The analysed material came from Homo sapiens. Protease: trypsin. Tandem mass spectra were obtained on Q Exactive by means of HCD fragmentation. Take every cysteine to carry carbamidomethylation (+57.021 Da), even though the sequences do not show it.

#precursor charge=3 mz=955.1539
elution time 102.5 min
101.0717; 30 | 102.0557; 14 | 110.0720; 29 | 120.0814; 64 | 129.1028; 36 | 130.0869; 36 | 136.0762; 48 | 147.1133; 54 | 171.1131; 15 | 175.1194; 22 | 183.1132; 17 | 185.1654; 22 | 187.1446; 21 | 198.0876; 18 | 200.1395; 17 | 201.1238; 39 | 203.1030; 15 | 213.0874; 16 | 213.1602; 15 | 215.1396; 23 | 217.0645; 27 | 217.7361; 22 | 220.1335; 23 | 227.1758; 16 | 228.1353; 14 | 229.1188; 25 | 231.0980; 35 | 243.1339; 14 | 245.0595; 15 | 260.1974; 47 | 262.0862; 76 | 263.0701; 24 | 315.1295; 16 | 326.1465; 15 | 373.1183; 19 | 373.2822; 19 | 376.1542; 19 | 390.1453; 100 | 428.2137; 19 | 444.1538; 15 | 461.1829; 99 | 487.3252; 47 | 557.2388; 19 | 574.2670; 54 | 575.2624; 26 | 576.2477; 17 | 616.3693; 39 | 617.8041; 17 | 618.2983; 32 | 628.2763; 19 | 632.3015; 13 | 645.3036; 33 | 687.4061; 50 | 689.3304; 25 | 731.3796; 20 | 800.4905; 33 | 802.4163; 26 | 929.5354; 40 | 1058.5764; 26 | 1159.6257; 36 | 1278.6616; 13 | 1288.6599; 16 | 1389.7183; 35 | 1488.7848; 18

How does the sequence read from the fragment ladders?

The precursor appears at m/z 955.1539 with charge 3+; its neutral mass is 2862.440 Da.

y ladder, starting at 19.018 for water plus a proton, read from the C-terminus:
y1 147.1133: +128.0955 = K
y2 260.1974: +113.0841 = L/I
y3 373.2822: +113.0848 = L/I
y4 487.3252: +114.0430 = N
y5 616.3693: +129.0441 = E
y6 687.4061: +71.0368 = A
y7 800.4905: +113.0844 = L/I
y8 929.5354: +129.0449 = E
y9 1058.5764: +129.0410 = E
y10 1159.6257: +101.0493 = T
y11 1288.6599: +129.0342 = E
y12 1389.7183: +101.0584 = T
y13 1488.7848: +99.0665 = V
From the final y ion to the full peptide (MH+): 1374.66 = unidentified residues

b series, N-terminal end first, starting from the mass of a proton (1.007):
b2 262.0862: +261.0789 = tentatively C(+57.02) + T, or M(+15.99) + N, order unknown
b3 390.1453: +128.0591 = Q
b4 461.1829: +71.0376 = A
b5 574.2670: +113.0841 = L/I
b6 645.3036: +71.0366 = A

b 645.3036 plus y 1488.7848 differs from the neutral mass plus two protons by 730.37 = unidentified residues

Combined: {261.0789}QALA{730.37}VTETEELAENLLK. These steps give only the mass of each gap. L = Leu or Ile.

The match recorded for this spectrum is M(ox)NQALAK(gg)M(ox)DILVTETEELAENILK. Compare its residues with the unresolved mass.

M(ox)N weighs 261.078, for the gap of 261.0789.
K(gg)M(ox)DIL weighs 730.368, for the gap of 730.37.
Calculated mass 2862.435 Da; observed 2862.440 Da.

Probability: 0.99
Marked peaks: Imm-Q at 101.0717; Imm-E at 102.0557; y1-H2O at 129.1028; y1-NH3 at 130.0869; y1 at 147.1133; internal VT-H2O at 183.1132; internal LV-CO at 185.1654; y3²⁺ at 187.1446; b2-CH4SO at 198.0876; internal NI-CO at 200.1395; internal VT at 201.1238; internal TE-CO at 203.1030; internal TE-H2O at 213.0874; internal LV at 213.1602; internal EL-CO at 215.1396; internal IL at 227.1758; internal NI at 228.1353; internal DI at 229.1188; internal TE at 231.0980; internal EL at 243.1339; b2-NH3 at 245.0595; y2 at 260.1974; b2 at 262.0862; internal M(ox)D at 263.0701; internal AEN at 315.1295; b3-CH4SO at 326.1465; b3-NH3 at 373.1183; y3 at 373.2822; internal M(ox)DI at 376.1542; b3 at 390.1453; internal LAEN at 428.2137; b4-NH3 at 444.1538; b4 at 461.1829; y4 at 487.3252; b5-NH3 at 557.2388; b5 at 574.2670; b9²⁺ at 575.2624; internal AK(gg)M(ox)D at 576.2477; y5 at 616.3693; internal K(gg)M(ox)DI at 618.2983; b6-NH3 at 628.2763; b6 at 645.3036; y6 at 687.4061; y7 at 800.4905; y8 at 929.5354; y9 at 1058.5764; y10 at 1159.6257; y11 at 1288.6599; y12 at 1389.7183; y13 at 1488.7848